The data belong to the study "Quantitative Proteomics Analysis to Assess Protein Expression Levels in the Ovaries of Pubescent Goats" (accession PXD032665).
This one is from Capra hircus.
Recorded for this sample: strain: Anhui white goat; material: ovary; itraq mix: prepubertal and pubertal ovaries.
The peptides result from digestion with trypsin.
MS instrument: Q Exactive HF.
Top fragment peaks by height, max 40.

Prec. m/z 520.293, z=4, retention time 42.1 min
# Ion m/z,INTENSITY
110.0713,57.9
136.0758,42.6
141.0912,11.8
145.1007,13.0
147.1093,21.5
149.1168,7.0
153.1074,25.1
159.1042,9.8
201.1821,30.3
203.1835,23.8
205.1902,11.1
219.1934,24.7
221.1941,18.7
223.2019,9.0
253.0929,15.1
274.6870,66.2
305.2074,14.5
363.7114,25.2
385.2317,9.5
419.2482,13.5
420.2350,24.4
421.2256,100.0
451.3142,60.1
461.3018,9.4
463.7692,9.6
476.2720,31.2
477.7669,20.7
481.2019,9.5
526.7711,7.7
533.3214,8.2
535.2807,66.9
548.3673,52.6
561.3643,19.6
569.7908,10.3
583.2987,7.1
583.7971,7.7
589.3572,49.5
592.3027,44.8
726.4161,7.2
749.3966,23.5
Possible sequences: {"[+304.2054]-NGIHDLDNISFPK[+304.2054]": "99%"}
Modified residues: an iTRAQ 8-plex tag on the N-terminus and an iTRAQ 8-plex tag on K13 | Molecular formula: C79[13C]14H148N24[15N]2O27 | Precursor neutral mass: 2077.143 Da
Fragment annotation: immonium H at 110.0713; internal HD at 253.0929; y2²⁺ at 274.6870; b4²⁺ at 363.7114; b1 at 419.2482; b5²⁺ at 421.2256; y1 at 451.3142; b2 at 476.2720; b6²⁺ at 477.7669; internal HDLD at 481.2019; b7-NH3²⁺ at 526.7711; b7²⁺ at 535.2807; y2 at 548.3673; a3 at 561.3643; b8-H2O²⁺ at 583.2987; b8-H2O²⁺ iso1 at 583.7971; b3 at 589.3572; b8²⁺ at 592.3027; b4 at 726.4161